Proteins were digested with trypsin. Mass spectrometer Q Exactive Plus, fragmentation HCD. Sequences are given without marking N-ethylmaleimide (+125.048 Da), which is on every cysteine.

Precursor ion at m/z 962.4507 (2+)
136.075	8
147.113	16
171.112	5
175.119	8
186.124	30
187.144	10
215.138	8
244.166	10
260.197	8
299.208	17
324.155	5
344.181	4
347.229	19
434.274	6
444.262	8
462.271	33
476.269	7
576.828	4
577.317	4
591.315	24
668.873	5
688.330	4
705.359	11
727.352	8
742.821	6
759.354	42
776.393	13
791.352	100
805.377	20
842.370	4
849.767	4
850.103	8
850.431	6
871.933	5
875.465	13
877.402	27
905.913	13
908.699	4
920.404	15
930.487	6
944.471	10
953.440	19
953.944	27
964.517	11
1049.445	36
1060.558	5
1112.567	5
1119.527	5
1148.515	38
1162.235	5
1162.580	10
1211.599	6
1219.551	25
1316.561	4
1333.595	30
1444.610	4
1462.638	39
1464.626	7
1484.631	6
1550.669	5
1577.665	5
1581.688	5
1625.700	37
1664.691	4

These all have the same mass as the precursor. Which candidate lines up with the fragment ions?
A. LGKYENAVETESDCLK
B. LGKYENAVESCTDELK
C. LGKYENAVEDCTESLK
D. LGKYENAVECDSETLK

Choose C, LGKYENAVEDCTESLK. Matching b and y ions: 19 for A, 19 for B, 23 for C and 20 for D.

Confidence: 99%
Fragment matches: 147.113 = y(1) +K; 260.197 = y(2) +L; 347.229 = y(3) +S; 476.269 = y(4) +E; 577.317 = y(5) +T; 805.377 = y(6) +C; 920.404 = y(7) +D; 1049.445 = y(8) +E; 1148.515 = y(9) +V; 1219.551 = y(10) +A; 1333.595 = y(11) +N; 1462.638 = y(12) +E; 1625.700 = y(13) +Y; 877.402 = y(14)^2 +K; 905.913 = y(15)^2 +G; 171.112 = b(2) +LG; 299.208 = b(3) +K; 462.271 = b(4) +Y; 591.315 = b(5) +E; 705.359 = b(6) +N; 776.393 = b(7) +A; 875.465 = b(8) +V; 1119.527 = b(10) +ED; 1316.561 = y(11)-NH3; 444.262 = b(4)-H2O; 688.330 = b(6)-NH3; 434.274 = a(4); 953.944 = precursor-NH3^2; 186.124 = int(GK); 136.075 = imm Y